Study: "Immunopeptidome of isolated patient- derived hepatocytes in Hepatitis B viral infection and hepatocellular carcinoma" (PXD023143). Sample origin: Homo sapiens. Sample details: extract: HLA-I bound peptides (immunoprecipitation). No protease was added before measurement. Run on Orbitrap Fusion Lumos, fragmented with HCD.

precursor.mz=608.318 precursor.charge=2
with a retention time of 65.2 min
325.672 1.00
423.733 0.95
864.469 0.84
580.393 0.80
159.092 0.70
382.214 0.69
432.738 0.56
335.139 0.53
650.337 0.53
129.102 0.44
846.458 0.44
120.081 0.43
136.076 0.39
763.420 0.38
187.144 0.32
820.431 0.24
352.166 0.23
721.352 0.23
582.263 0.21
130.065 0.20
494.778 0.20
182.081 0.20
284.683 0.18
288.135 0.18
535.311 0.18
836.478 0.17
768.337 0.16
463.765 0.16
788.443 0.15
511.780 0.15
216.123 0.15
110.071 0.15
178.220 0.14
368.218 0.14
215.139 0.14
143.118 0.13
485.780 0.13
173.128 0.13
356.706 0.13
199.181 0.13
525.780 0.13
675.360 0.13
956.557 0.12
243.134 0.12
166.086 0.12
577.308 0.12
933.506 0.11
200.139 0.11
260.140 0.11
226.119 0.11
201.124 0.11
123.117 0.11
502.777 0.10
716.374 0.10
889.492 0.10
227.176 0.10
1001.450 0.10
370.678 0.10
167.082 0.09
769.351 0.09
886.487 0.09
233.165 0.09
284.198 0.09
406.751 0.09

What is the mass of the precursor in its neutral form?
Applying (m/z − 1.00728) × 2 yields 1214.621 Da.

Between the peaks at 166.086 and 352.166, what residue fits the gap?
gap=186.080; residue=tryptophan (W); residue mass=186.079

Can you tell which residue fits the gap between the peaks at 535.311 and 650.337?
The residue matching the gap of 115.026 is aspartate (D), residue mass 115.027.

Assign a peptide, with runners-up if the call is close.
1. RVAAHDLTWF (0.99)

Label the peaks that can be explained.
imm(H) at 110.071; imm(F) at 120.081; imm(W) at 159.092; y(1) at 166.086; int(LT-CO) at 187.144; int(LT) at 215.139; int(TW-CO) at 260.140; int(TW) at 288.135; b(6)++ at 325.672; y(2) at 352.166; b(7)++ at 382.214; b(8)-H2O++ at 423.733; b(8)++ at 432.738; b(9)++ at 525.780; b(5) at 535.311; b(6) at 650.337; b(7) at 763.420; a(8) at 836.478; b(8)-H2O at 846.458; b(8) at 864.469

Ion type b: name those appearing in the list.
b5, b6, b7, b8 and b9.

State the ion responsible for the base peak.
m/z 325.672 represents b(6)++, namely the first 6 residues (RVAAHD), charge 2+.

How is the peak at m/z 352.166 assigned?
m/z 352.166: y(2), the last 2 residues (WF), charge 1+.